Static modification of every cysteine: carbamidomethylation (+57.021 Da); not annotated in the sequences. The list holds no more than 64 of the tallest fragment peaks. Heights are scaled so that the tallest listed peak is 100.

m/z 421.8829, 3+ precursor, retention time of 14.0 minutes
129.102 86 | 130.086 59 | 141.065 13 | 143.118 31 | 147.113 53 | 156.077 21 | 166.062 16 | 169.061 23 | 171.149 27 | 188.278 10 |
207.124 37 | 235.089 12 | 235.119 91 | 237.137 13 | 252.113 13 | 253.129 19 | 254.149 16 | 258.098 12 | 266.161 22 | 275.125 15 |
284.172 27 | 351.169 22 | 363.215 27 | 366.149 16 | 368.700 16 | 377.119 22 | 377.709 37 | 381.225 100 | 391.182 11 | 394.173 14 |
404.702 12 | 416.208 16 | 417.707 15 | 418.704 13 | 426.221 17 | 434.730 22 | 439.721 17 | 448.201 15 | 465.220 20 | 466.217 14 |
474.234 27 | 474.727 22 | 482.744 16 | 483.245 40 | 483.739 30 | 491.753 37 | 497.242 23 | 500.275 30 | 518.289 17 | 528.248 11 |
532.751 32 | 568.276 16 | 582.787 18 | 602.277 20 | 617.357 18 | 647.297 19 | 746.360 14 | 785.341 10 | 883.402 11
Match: [-17.0265]-QGLNNHVHPHK
P(correct): 0.99
Calculated mass: 1262.6269 Da
Explained intensity: 49%
Cleavages seen: 9 of 10
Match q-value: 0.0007
Organism: Escherichia coli
Measured neutral mass: 1262.627 Da
Order not shown by the fragments: Q1-G2
Peak labels: 147.113 y1, 284.172 y2, 381.225 y3, 518.289 y4, 617.357 y5, 377.709 y6^2+, 434.730 y7^2+, 491.753 y8^2+, 169.061 b2, 647.297 b6, 746.360 b7, 129.102 y1-H2O, 130.086 y1-NH3, 266.161 y2-H2O, 363.215 y3-H2O, 500.275 y4-H2O, 426.221 y7-NH3^2+, 483.245 y8-NH3^2+, 141.065 a2, 254.149 a3, 416.208 precursor-NH3^3+, 465.220 int NNHV

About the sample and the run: Organisms in this study: Escherichia coli and Saccharomyces cerevisiae. Conditions of this sample: material: recombinant Trx-Pol32 RBM (aa 248-264) fusion protein expressed in E. coli; treatment: in vitro kinase reaction with TAP-tagged Cdc5. Digestion enzyme: trypsin. The spectra come from Orbitrap Exploris 480, and fragmentation was by HCD.